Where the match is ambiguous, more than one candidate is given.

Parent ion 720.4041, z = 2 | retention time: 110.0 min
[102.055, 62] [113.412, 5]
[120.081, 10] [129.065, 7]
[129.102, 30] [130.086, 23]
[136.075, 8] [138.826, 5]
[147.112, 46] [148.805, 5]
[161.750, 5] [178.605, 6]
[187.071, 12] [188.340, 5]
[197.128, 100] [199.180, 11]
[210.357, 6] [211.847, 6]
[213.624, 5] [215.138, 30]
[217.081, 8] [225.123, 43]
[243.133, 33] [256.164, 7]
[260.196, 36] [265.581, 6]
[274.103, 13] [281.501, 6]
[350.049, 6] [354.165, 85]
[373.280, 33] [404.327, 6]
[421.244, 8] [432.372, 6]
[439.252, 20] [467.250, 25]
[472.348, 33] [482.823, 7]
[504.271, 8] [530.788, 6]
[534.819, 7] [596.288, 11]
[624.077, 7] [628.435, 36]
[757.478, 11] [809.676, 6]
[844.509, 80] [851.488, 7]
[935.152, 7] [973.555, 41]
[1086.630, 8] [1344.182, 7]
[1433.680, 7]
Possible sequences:
  [Gln->pyro-Glu]-QIELESEGVVLLK, probability 0.99
Modified residues: cyclisation to pyroglutamate on the N-terminus; Molecular formula: C65H110N14O22; Theoretical neutral mass: 1438.7919 Da; Precursor mass error: +1.2 ppm; Explained intensity: 82%; Cleavages seen: 10 of 12; Protein match: Protein disulfide-isomerase (pdi, A0A1S0S010)
What each peak is:
mz,ion
102.055,E immonium
129.102,y1-H2O
130.086,y1-NH3
147.112,y1
187.071,EG internal
197.128,a2
215.138,IE-CO internal
217.081,ES internal
225.123,b2
243.133,IE internal
256.164,GVV internal
260.196,y2
274.103,SEG internal
354.165,b3
373.280,y3
439.252,a4
467.250,b4
472.348,y4
534.819,y10-H2O^2+
596.288,b5
628.435,y6
757.478,y7
844.509,y8
973.555,y9
1086.630,y10

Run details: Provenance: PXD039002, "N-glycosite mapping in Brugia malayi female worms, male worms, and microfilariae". The sample comes from Brugia malayi. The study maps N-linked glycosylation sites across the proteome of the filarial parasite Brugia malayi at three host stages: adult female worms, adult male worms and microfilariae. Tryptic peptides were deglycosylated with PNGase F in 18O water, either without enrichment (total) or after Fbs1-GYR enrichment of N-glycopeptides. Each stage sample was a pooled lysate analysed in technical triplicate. Worm lysis in SDS/DTT, FASP trypsin digestion, optional Fbs1-GYR N-glycopeptide enrichment, PNGase F deglycosylation in 18O water; nanoLC C18 (Aurora 25 cm) 180 min gradient, Q Exactive, top-10 stepped-energy HCD, technical triplicates. Experimental condition: material: whole worms; time: adult female; treatment: PNGase F deglycosylation in 18O water; extract: total tryptic peptides (no enrichment). The protease used was trypsin. MS instrument: Q Exactive | fragmentation: HCD.